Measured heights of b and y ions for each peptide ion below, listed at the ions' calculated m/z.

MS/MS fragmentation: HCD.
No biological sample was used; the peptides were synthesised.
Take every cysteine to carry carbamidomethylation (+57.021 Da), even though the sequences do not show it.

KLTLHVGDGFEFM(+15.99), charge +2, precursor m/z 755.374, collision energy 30
166.053 <100> y1; 313.122 <93> y2; 1197.626 <45> b11; 599.317 <33> b11 2+; 692.445 <24> b6
593.377 <21> b5; 1068.584 <20> b10; 672.851 <18> b12 2+; 864.494 <13> b8; 1344.695 <13> b12
534.795 <9> b10 2+; 818.303 <8> y7; 1054.430 <6> y9; 456.318 <5> b4; 921.515 <5> b9
917.371 <5> y8; 242.186 <5> b2; 442.164 <4> y3; 1268.562 <4> y11; 343.234 <3> b3
749.467 <3> b7; 461.261 <3> b9 2+; 646.254 <2> y5; 1167.514 <2> y10; 589.233 <2> y4
1381.646 <1> y12; 432.751 <1> b8 2+

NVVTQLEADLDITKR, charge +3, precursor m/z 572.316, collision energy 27
751.415 <100> y13 2+; 701.880 <41> y12 2+; 214.119 <20> b2; 587.327 <10> y10 2+; 651.357 <9> y11 2+
931.521 <7> y8; 1060.563 <6> y9; 313.187 <6> b3; 1173.647 <4> y10; 530.785 <3> y9 2+
745.457 <3> y6; 860.484 <3> y7; 632.373 <2> y5; 800.949 <2> y14 2+; 517.346 <2> y4
404.262 <2> y3; 466.264 <2> y8 2+; 175.119 <1> y1; 414.235 <1> b4; 373.232 <1> y6 2+
303.214 <1> y2; 542.293 <1> b5; 430.745 <1> y7 2+; 1301.706 <1> y11

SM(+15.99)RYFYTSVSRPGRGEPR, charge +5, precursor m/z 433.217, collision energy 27
433.569 <100> y12 3+; 487.923 <73> y13 3+; 401.214 <34> y3; 399.886 <28> y11 3+; 272.172 <19> y2
536.946 <12> y14 3+; 701.308 <8> b5; 554.239 <7> b4; 175.119 <6> y1; 391.176 <5> b3
370.876 <4> y10 3+; 591.301 <3> y15 3+; 384.709 <3> y7 2+; 337.853 <3> y9 3+; 599.326 <2> y11 2+
351.157 <2> b5 2+; 277.623 <2> b4 2+; 649.850 <1> y12 2+; 196.092 <1> b3 2+; 235.075 <1> b2
864.371 <1> b6; 458.236 <1> y4

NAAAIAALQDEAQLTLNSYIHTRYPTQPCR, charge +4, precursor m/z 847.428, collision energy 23
328.162 <100> b4; 257.124 <80> b3; 186.087 <79> b2; 982.822 <79> y25 3+; 959.143 <65> y24 3+
1003.997 <56> y16 2+; 1060.539 <49> y17 2+; 1020.517 <48> y26 3+; 935.464 <44> y23 3+; 1068.532 <44> b11
953.473 <39> y15 2+; 1282.122 <39> y21 2+; 441.246 <37> b5; 1124.568 <34> y18 2+; 1346.151 <30> y22 2+
897.770 <29> y22 3+; 1044.196 <29> y27 3+; 1160.087 <28> y19 2+; 1067.875 <26> y28 3+; 896.931 <21> y14 2+
512.283 <16> b6; 658.320 <14> y10 2+; 773.727 <12> y19 3+; 839.910 <12> y13 2+; 583.320 <11> b7
1224.608 <10> y20 2+; 175.119 <9> y1; 1105.066 <9> b21 2+; 796.394 <8> y12 2+; 696.404 <7> b8
1402.693 <7> y23 2+; 1077.526 <6> y8; 1473.730 <6> y25 2+; 1071.531 <6> b29 3+; 816.741 <6> y20 3+
1091.554 <6> y29 3+

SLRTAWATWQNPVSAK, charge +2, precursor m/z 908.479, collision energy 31
1315.654 <100> b11; 501.303 <87> y5; 305.182 <84> y3; 887.473 <45> b8; 1201.611 <43> b10
1073.553 <33> b9; 147.113 <33> y1; 615.346 <31> y6; 218.150 <28> y2; 658.331 <25> b11 2+
786.426 <25> b7; 601.309 <24> b10 2+; 715.389 <22> b6; 1287.648 <20> y11; 1101.569 <18> y10
1511.775 <17> b13; 929.484 <13> y8; 706.857 <12> b12 2+; 743.405 <11> y7; 357.224 <10> b3
529.309 <10> b5; 1030.532 <7> y9; 201.123 <4> b2

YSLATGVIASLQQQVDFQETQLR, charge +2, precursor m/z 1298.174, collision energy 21
1036.506 <100> y8; 1519.750 <70> y12; 1391.691 <60> y11; 1719.866 <59> y14; 1790.903 <52> y15
646.352 <50> y5; 876.483 <47> b9; 1263.633 <45> y10; 692.361 <41> b7; 805.445 <40> b8
921.479 <40> y7; 774.410 <36> y6; 517.309 <34> y4; 1135.574 <33> y9; 1903.987 <31> y16
175.119 <29> y1; 1559.843 <29> b15; 1204.657 <29> b12; 1081.066 <27> y19 2+; 1076.599 <26> b11
1332.716 <24> b13; 1632.834 <23> y13; 416.262 <20> y3; 288.203 <16> y2; 1030.542 <16> y18 2+